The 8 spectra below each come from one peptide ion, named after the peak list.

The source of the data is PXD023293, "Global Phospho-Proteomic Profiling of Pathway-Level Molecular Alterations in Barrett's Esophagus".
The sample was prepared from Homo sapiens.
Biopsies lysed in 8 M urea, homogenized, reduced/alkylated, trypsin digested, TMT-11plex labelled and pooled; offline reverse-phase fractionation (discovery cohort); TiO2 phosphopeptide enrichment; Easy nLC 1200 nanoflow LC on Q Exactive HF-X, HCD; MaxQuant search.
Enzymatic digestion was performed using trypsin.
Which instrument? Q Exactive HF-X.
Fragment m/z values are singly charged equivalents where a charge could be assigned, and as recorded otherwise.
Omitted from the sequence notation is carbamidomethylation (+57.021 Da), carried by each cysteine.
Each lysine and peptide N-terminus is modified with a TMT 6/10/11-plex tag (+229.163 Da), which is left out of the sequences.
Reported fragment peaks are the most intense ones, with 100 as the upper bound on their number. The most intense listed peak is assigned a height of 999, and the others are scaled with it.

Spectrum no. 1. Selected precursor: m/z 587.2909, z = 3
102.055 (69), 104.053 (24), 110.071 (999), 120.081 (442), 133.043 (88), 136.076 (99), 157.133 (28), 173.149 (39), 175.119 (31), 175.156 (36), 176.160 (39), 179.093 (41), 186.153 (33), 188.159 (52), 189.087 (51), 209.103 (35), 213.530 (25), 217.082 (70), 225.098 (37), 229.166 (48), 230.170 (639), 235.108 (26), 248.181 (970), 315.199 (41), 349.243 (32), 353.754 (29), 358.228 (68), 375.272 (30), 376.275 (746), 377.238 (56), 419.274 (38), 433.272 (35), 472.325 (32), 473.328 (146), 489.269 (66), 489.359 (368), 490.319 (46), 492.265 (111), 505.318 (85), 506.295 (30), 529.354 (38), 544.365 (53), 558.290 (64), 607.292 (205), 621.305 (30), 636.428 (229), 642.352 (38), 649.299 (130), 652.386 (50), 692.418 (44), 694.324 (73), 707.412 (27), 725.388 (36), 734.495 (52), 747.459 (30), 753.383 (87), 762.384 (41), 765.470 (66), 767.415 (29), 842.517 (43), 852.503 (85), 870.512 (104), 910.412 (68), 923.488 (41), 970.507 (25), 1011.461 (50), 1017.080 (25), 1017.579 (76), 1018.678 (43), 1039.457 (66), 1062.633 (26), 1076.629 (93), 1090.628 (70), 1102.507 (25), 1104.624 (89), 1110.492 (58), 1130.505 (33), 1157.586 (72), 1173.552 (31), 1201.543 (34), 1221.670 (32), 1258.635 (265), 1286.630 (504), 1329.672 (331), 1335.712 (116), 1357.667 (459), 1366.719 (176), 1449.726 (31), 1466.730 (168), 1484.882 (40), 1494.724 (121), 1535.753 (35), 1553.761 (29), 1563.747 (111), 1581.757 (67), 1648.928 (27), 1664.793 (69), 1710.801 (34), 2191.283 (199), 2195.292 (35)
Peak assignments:
376.275  y1
230.170  tag ion
120.081  imm. F
649.299  b3
133.043  imm. C(cam)
505.318  y2
102.055  imm. E
358.228  b1
489.269  b2
652.386  y3
762.384  b4
621.305  a3
767.415  y4
104.053  imm. M
Candidate peptides:
#1 QMCICADFEK (prob. 0.99)
Matched intensity: 22%
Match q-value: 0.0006

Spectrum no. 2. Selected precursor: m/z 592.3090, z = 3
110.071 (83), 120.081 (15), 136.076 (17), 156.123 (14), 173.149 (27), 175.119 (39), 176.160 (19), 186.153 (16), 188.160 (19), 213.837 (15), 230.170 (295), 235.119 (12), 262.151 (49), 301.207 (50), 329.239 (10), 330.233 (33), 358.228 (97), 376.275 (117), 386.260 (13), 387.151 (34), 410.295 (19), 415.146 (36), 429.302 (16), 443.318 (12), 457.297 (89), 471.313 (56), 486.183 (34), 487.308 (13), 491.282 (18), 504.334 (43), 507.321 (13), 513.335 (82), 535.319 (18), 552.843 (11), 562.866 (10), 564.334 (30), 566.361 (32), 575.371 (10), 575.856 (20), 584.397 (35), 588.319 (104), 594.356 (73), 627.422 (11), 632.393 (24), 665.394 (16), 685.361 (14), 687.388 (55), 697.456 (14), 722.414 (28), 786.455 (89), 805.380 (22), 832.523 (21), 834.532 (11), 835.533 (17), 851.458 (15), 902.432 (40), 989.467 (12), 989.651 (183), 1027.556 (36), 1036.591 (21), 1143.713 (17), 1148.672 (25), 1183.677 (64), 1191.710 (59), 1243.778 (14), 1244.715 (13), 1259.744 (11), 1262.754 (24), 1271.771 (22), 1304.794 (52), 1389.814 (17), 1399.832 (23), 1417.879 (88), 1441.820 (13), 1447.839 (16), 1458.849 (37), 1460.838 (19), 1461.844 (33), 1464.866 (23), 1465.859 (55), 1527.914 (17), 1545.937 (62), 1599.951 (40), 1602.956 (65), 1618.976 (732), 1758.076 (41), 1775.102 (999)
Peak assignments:
230.170  tag ion
588.319  b4
786.455  b6
687.388  b5
262.151  y2
902.432  y9
175.119  y1
1027.556  b9
805.380  y8
989.467  y10
Candidate peptides:
#1 TAADVVSPGANSVDSR (prob. 0.90)
Matched intensity: 15%
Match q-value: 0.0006

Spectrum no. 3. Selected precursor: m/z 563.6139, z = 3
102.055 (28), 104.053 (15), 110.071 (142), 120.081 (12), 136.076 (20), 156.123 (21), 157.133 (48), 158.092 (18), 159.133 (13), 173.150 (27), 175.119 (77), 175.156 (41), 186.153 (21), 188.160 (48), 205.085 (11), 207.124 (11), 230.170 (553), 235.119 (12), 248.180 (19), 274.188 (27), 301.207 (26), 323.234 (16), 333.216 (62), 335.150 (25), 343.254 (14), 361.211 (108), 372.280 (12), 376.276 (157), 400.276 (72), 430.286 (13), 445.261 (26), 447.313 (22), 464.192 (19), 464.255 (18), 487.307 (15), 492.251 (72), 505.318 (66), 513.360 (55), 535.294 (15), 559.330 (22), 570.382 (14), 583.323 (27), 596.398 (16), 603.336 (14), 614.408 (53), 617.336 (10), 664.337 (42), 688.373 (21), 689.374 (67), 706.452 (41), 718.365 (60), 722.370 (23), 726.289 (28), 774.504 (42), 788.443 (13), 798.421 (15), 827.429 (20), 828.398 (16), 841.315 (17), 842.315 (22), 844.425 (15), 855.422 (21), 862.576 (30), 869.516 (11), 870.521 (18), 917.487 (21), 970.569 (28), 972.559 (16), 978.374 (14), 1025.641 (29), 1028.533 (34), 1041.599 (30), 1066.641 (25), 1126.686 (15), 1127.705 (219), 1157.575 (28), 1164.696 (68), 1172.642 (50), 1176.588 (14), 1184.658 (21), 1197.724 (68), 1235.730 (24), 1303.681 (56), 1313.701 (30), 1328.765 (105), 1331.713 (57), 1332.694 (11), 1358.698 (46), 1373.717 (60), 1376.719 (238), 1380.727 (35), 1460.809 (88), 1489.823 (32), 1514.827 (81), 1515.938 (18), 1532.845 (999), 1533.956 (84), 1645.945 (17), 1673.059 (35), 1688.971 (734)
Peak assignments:
230.170  tag ion
110.071  imm. H
175.119  y1
400.276  b2
513.360  b3
614.408  b4
102.055  imm. E
726.289  y5
301.207  b1
335.150  y2
464.192  y3
158.092  y1-NH3
841.315  y6
596.398  b4-H2O
978.374  y7
372.280  a2
120.081  imm. F
Candidate peptides:
#1 AVITPHDFDECR (prob. 0.90)
Matched intensity: 19%
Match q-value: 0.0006

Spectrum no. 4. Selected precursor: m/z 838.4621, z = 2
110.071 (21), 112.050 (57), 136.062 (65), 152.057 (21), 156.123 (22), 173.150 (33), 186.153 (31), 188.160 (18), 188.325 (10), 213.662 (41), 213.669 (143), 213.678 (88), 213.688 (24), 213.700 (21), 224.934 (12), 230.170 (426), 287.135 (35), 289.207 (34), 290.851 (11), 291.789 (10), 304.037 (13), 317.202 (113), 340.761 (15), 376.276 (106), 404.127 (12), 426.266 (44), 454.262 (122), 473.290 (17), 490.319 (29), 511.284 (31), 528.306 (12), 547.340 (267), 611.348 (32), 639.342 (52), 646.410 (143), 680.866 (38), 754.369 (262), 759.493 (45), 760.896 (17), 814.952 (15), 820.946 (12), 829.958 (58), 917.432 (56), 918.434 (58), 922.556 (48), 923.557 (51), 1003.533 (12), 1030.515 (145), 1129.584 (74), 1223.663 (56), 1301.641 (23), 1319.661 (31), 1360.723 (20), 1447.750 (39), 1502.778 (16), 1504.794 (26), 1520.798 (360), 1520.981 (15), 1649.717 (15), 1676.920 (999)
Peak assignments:
230.170  tag ion
547.340  y3
754.369  b5
1030.515  b7
646.410  y4
454.262  b2
317.202  b1
376.276  y1
1129.584  b8
918.434  b6 iso1
917.432  b6
639.342  b4
923.557  y6 iso1
922.556  y6
759.493  y5
426.266  a2
289.207  a1
611.348  a4
511.284  b3
490.319  y2
110.071  imm. H
473.290  y2-NH3
Candidate peptides:
#1 SHGQDYLVGNK (prob. 0.99)
Matched intensity: 47%
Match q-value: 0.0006

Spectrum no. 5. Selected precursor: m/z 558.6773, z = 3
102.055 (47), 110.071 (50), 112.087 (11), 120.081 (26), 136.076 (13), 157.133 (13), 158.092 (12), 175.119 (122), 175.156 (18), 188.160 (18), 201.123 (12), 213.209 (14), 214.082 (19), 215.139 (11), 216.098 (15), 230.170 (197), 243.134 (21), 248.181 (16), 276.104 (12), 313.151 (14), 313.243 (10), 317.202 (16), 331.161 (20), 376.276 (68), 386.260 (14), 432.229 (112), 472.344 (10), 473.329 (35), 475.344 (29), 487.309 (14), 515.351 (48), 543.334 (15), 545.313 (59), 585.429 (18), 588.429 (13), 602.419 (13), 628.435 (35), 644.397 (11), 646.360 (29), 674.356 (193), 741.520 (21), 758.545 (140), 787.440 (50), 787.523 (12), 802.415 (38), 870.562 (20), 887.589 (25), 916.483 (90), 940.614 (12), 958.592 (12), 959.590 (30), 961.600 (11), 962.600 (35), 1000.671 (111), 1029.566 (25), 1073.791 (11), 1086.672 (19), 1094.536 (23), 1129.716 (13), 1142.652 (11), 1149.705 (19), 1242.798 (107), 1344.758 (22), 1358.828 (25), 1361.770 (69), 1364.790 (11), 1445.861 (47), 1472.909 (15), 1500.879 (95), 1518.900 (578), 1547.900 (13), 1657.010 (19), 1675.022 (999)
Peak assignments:
230.170  tag ion
674.356  b4
758.545  y4
175.119  y1
432.229  b2
1000.671  y6
1242.798  y8
916.483  b6
545.313  b3
787.440  b5
515.351  y2-NH3
102.055  imm. E
628.435  y3-NH3
646.360  a4
1029.566  b7
887.589  y5
741.520  y4-NH3
870.562  y5-NH3
317.202  b1
1129.716  y7
158.092  y1-NH3
112.087  imm. R-NH3
1142.652  b8
Candidate peptides:
#1 SDLEIELLKR (prob. 0.99)
Matched intensity: 36%
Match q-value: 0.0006

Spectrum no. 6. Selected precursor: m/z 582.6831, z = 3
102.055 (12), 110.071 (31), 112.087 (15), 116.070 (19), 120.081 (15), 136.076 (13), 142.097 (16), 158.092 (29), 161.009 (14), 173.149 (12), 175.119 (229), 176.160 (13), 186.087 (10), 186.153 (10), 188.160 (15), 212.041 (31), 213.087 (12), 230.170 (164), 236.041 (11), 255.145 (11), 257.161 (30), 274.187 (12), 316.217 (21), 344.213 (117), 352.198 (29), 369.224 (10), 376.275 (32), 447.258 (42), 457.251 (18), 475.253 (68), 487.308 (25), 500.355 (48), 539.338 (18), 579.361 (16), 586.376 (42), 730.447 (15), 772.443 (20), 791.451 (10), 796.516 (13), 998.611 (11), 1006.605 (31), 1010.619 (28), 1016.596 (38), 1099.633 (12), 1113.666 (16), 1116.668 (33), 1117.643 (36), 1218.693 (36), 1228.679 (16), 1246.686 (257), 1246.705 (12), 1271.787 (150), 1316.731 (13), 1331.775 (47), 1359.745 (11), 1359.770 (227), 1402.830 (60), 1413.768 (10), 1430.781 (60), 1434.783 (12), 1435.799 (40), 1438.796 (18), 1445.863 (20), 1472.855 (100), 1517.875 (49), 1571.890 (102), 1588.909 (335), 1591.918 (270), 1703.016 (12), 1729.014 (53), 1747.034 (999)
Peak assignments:
1246.686  b7
175.119  y1
1359.770  b8
230.170  tag ion
1271.787  y9
344.213  b1
1472.855  b9
475.253  b2
1402.830  y10
500.355  y4
1331.775  a8
447.258  a2
1016.596  b5
1117.643  b6
1218.693  a7
257.161  y2-NH3
158.092  y1-NH3
316.217  a1
772.443  int(PSKTE)
579.361  y8-NH3^2+
1228.679  b7-H2O
112.087  imm. R-NH3
730.447  y6
102.055  imm. E
1099.633  b6-H2O
274.187  y2
Candidate peptides:
#1 NMPSKTELIVR (prob. 0.99)
Matched intensity: 41%
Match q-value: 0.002

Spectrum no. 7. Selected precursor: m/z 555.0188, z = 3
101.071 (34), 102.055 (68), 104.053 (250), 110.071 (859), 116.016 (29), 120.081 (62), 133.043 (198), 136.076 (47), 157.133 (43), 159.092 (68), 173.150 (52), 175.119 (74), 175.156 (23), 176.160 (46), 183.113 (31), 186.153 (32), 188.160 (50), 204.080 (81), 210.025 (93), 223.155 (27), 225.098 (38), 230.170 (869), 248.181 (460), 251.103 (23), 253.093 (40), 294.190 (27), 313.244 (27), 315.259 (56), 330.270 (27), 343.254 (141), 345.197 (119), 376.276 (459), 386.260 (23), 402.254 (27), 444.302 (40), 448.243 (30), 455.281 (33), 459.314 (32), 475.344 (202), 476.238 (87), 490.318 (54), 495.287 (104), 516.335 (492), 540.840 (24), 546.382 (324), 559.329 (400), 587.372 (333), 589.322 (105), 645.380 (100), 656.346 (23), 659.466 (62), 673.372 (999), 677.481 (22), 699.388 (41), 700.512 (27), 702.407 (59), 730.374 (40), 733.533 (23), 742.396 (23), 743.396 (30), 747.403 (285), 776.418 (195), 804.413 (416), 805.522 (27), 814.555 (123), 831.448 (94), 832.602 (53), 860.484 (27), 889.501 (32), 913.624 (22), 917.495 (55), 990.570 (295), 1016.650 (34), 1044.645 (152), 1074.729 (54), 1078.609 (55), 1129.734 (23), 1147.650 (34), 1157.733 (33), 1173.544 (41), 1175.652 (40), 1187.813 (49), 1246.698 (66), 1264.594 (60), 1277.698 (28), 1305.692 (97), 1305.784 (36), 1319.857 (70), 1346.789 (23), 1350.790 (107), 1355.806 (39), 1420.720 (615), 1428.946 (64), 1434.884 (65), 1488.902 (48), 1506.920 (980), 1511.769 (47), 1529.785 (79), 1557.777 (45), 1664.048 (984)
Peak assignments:
230.170  tag ion
376.276  y1
104.053  imm. M
345.197  b1
589.322  b3
831.448  b5
476.238  b2
102.055  imm. E
702.407  b4
1074.729  y5
832.602  y3
1187.813  y6
448.243  a2
733.533  y2
Candidate peptides:
#1 DMLLEVKK (prob. 0.90)
Matched intensity: 17%
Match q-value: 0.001

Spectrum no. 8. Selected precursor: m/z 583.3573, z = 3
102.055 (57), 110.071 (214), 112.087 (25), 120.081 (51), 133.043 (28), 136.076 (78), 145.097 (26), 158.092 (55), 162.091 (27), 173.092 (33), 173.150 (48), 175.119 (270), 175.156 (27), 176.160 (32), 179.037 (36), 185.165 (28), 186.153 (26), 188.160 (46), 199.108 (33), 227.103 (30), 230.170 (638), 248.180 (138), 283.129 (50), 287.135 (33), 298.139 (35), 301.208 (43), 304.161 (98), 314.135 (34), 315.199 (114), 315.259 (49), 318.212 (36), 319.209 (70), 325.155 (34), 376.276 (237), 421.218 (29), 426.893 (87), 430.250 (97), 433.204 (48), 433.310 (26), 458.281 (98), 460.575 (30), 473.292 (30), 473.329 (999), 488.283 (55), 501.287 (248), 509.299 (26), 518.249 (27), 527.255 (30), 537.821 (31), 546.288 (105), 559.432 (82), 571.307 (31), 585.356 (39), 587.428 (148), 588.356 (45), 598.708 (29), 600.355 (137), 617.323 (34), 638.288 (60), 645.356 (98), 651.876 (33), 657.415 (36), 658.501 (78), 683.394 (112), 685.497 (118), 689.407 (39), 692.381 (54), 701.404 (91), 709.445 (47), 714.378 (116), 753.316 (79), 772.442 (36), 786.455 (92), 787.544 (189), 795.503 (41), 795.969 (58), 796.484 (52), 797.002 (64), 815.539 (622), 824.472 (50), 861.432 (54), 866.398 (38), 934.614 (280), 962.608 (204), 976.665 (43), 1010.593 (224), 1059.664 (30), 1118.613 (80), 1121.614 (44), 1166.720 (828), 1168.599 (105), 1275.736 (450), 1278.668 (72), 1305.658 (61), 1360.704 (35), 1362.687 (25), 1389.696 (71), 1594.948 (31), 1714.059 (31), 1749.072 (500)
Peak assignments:
473.329  y2
230.170  tag ion
815.539  b3
1275.736  b7
934.614  a4
376.276  y1
962.608  b4
787.544  a3
587.428  b1
786.455  y5
559.432  a1
658.501  a2
102.055  imm. E
120.081  imm. F
588.356  y3
689.407  y4
314.135  int(PTD)
473.292  b4-NH3^2+
1059.664  b5
Candidate peptides:
#1 KVEFPTDPK (prob. 0.99)
Matched intensity: 40%
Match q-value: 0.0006